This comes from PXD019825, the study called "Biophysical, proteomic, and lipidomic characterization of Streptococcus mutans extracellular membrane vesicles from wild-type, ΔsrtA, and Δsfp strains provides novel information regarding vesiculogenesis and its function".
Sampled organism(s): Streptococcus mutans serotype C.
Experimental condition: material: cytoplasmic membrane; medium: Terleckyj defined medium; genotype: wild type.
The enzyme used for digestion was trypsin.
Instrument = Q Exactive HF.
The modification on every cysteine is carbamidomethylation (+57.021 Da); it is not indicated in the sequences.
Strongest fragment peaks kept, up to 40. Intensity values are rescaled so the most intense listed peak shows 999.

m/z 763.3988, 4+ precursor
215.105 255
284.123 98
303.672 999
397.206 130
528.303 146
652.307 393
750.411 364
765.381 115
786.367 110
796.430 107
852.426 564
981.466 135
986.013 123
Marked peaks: y5 652.307, y6 +L 765.381, y7 +S 852.426, y8 +E 981.466, b2 +VD 215.105, b5 +SLL 528.303, b18(2+) 986.013, b3-18 284.123, b4-18 397.206
Peptide call: VDSLLVTDKDNKLLGMIDVESLNNNYK (0.90)
Chemical formula: C132H220N34O46S
Calculated monoisotopic mass: 3049.5642 Da
Error: +0.6 ppm
Intensity explained: 55%
Bonds covered: 7 of 26
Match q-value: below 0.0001
From protein: Quaternary amine transport ATP-binding protein (IGS65_007385, A0AAX1K1G4)
Protein positions: 284-310
Organism: Streptococcus mutans